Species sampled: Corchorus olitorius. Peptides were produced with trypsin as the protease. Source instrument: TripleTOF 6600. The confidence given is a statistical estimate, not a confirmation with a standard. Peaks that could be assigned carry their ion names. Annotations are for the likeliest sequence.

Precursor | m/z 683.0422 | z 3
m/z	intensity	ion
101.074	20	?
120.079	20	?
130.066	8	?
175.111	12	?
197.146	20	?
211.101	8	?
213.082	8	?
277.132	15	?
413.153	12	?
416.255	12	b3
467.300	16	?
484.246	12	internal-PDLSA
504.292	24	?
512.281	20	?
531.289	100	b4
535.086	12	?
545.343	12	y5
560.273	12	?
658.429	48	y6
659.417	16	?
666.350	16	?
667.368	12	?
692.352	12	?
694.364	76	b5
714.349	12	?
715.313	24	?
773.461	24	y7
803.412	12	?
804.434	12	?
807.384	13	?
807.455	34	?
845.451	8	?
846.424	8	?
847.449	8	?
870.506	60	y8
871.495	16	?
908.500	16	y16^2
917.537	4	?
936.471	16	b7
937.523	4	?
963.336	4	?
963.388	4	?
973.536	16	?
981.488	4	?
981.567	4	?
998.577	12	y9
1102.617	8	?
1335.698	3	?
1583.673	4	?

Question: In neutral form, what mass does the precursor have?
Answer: 2046.105 Da, calculated as (m/z − 1.00728) × 3.

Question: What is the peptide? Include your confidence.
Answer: [+144.1021]-SALDYLELQPDLSALVR
ID confidence: very high
Could also be: n/a